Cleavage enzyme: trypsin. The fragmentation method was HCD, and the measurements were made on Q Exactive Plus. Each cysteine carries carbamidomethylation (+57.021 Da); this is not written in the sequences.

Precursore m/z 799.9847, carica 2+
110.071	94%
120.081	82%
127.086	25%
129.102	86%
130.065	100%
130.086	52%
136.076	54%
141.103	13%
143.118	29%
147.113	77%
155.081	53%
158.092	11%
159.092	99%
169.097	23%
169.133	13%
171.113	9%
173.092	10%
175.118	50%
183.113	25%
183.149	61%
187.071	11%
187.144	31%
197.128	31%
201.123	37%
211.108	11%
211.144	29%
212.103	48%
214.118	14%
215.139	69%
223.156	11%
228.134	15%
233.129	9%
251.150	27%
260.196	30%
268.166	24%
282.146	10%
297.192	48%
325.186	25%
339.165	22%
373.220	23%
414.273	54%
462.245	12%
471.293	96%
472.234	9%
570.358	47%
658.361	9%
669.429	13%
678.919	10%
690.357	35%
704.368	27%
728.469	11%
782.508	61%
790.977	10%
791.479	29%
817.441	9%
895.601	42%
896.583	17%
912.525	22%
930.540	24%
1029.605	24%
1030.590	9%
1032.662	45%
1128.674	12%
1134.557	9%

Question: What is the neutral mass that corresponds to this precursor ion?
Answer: By the relation M = (m/z − 1.00728) × 2, M is 1597.955 Da.

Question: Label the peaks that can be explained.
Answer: 147.113 -> y1+; 260.196 -> y2+; 414.273 -> y4+; 471.293 -> y5+; 570.358 -> y6+; 895.601 -> y9+; 1032.662 -> y10+; 678.919 -> y14++; 704.368 -> b7+; 1029.605 -> b10+; 1128.674 -> b11+; 129.102 -> y1-H2O+; 130.086 -> y1-NH3+; 282.146 -> b3-H2O+; 339.165 -> b4-H2O+; 215.139 -> a2+; 790.977 -> prec-H2O++; 791.479 -> prec-NH3++; 212.103 -> GGP internal; 228.134 -> IGG internal; 268.166 -> GPI internal; 325.186 -> IGGP internal; 110.071 -> imm(H)

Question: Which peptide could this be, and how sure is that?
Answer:
  EIGGPIHVLIVGPGLK	95%

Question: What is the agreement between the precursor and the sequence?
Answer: The m/z calculates to 799.9851, so the error is -0.4 ppm.

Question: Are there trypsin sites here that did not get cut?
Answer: Zero.

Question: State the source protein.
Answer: Electron transfer flavoprotein subunit alpha/FixB family protein (F7D13_09245, A0ABX6EHE6, Methylocystis rosea), residues 27 to 42; it is shared, with other genes numbering 1.